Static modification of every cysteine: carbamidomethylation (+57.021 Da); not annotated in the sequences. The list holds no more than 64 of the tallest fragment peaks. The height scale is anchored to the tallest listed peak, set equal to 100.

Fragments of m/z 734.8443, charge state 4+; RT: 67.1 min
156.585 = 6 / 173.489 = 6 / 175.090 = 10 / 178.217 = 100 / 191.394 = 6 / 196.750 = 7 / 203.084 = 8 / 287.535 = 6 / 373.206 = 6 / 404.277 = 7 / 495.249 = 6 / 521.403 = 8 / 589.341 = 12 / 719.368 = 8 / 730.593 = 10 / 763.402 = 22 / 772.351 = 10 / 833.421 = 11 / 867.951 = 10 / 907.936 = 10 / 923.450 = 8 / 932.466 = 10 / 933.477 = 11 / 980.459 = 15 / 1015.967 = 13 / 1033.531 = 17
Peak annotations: 175.09 -> a2 | 203.08 -> b2 | 373.21 -> y7-H2O++ | 589.34 -> y5 | 730.59 -> precursor-NH3++++ | 763.40 -> y7 | 923.45 -> y8 | 980.46 -> y9
Leading candidate: AMAQTAIK(gg)AMHQAQTMEGCSSPM(ox)VVK (0.60) or something else (0.40)

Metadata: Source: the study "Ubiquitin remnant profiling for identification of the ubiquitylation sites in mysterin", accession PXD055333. Taxon: Homo sapiens. Sample conditions: strain: HEK293T; material: cells; genotype: mysterin RING finger and ATPase mutant (H4014N/K2426A/K2775A) overexpression; extract: K-ε-GG ubiquitin remnant peptide enrichment. Digestion was done with trypsin. The fragmentation method was HCD, and the measurements were made on Orbitrap Fusion Lumos.